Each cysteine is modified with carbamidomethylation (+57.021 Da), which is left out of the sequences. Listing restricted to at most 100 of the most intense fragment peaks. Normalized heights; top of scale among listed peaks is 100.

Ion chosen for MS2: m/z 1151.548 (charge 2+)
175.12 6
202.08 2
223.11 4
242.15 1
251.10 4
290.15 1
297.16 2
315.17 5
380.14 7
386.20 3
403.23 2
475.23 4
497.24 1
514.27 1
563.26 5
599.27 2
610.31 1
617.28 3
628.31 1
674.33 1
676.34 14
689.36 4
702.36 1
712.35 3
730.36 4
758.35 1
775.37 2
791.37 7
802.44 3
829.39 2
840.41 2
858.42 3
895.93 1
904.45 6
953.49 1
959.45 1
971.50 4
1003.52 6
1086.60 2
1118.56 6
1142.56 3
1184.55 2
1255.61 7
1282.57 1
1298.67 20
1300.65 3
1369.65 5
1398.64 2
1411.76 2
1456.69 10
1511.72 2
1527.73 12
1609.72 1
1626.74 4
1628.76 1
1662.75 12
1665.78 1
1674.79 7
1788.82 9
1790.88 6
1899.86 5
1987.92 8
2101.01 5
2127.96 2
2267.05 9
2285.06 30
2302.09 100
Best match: NSLAQNFASNHDVLDLCIDR
Reliability: 99%
Mods: only the fixed ones | Calculated mass: 2301.0808 Da | Observed mass: 2301.081 Da | Order not fixed by the main ion series: N1-S2
Peaks accounted for: 2302.09 p; 676.34 y5; 1527.73 y13; 1456.69 y12; 1788.82 y15; 1987.92 y17; 1255.61 y10; 791.37 y6; 1674.79 y14; 175.12 y1; 1003.52 y8; 1118.56 y9; 904.45 y7; 1899.86 b17; 563.26 y4; 315.17 b3; 1369.65 y11; 2101.01 y18; 1626.74 b15; 386.20 b4; 829.39 b8-NH3; 2127.96 b19; 1398.64 b13; 775.37 b7; 1511.72 b14; 403.23 y3; 297.16 b3-H2O; 1184.55 b11; 202.08 b2; 1609.72 b15-NH3; 290.15 y2; 628.31 b6; 497.24 b5-NH3; 758.35 b7-NH3; 514.27 b5

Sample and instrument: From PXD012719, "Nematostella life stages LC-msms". The sample was prepared from Nematostella vectensis. Protease for the digest: trypsin. Acquired on Q Exactive. The peak lists were processed by MaxQuant, which moves fragments of known charge to their 1+ m/z.